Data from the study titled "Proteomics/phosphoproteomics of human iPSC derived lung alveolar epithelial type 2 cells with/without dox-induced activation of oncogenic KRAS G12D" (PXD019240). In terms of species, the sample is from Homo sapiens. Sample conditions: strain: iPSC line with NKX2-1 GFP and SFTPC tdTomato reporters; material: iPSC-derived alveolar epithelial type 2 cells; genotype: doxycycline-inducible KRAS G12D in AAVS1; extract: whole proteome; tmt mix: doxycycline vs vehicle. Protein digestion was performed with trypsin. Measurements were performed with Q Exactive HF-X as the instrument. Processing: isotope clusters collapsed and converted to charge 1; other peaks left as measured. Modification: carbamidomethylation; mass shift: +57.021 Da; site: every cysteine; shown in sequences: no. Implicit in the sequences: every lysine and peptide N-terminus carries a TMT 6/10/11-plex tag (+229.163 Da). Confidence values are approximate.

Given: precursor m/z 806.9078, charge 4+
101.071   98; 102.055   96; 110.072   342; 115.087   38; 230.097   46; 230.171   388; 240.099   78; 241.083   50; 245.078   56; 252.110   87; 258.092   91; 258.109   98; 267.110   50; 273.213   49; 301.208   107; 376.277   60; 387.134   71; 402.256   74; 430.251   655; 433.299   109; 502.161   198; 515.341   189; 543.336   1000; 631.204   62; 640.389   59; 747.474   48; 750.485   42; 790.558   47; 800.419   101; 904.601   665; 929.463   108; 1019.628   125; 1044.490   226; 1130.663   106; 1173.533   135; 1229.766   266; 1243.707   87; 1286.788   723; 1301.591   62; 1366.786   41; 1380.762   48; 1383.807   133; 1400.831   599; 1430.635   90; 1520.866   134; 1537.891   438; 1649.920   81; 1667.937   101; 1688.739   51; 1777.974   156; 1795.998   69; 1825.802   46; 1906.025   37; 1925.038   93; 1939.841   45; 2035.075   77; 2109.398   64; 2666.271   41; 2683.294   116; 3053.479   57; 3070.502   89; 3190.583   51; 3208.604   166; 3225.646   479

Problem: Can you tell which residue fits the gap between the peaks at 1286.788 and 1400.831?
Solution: A residue mass of 114.043, that of asparagine (N), matches the observed gap of 114.043.

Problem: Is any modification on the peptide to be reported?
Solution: No, none.

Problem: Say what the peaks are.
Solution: 376.277 y1, 433.299 y2, 790.558 y3, 904.601 y4, 1019.628 y5, 1229.766 y7, 1286.788 y8, 1400.831 y9, 1537.891 y10, 301.208 b1, 430.251 b2, 543.336 b3, 640.389 b4, 800.419 b5, 929.463 b6, 1044.490 b7, 1173.533 b8, 1301.591 b9, 1430.635 b10, 1383.807 y9-NH3, 1520.866 y10-NH3, 1649.920 y11-NH3, 1777.974 y12-NH3, 1906.025 y13-H2O, 2035.075 y14-NH3, 273.213 a1, 402.256 a2, 515.341 a3, 230.097 PC-CO internal, 240.099 EQ-H2O internal, 245.078 ED internal, 252.110 HN internal, 258.092 PC internal, 258.109 EQ internal, 267.110 EH internal, 387.134 PCE internal, 502.161 PCED internal, 631.204 PCEDE internal, 101.071 imm Q, 102.055 imm E, 110.072 imm H, 230.171 cleaved tag

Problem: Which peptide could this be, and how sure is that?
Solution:
#1 AEIPCEDEQEQEHNGPLDNKGK, probability 99%

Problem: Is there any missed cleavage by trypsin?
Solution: 1, namely after K20.